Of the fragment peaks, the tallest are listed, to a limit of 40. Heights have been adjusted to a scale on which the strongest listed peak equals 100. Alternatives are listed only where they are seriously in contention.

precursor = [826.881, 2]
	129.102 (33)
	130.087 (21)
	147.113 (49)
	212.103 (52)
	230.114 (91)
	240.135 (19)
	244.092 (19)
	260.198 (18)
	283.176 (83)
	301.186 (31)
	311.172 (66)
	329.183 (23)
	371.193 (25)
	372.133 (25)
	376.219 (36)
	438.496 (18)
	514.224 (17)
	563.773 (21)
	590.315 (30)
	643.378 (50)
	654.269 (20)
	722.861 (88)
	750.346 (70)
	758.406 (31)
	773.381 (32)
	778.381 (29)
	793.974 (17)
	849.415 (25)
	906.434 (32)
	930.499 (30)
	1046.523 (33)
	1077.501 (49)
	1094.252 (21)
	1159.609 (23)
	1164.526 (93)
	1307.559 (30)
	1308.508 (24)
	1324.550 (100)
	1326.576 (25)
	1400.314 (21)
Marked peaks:
147.11: y1+ +K
260.20: y2+ +L
590.32: y5+ +SNE
750.35: y6+ +C(+57.02)
849.42: y7+ +V
906.43: y8+ +G
1077.50: y10+ +GN
1164.53: y11+ +S
230.11: b3+ +AGT
329.18: b4+ +V
129.10: y1-H2O+
130.09: y1-NH3+
654.27: y12-NH3++
212.10: b3-H2O+
311.17: b4-H2O+
301.19: a4+
244.09: internal-NE
Rank 1: AGTVC(+57.02)SGNGVC(+57.02)SNELK 99%
PTMs: carbamidomethylation on C5 and carbamidomethylation on C11
Molecular formula: C64H109N21O26S2
Calculated mass: 1651.7294 Da
Explained intensity: 48%
Bond coverage: 10 of 15
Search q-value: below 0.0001
Protein: Disintegrin and metalloproteinase domain-containing protein 22 (Adam22, Q9R1V6)
Organism: Mus musculus
Neutral mass: 1651.747 Da
Order not shown by the fragments: A1-T3, G7-N8, S12-E14

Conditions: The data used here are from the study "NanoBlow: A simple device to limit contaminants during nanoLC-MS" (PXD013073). Sample: Mus musculus. Recorded for this sample: material: brain tryptic digest; dose: 100 ng peptide injected. Digested with trypsin. Which instrument and fragmentation? Q Exactive and HCD.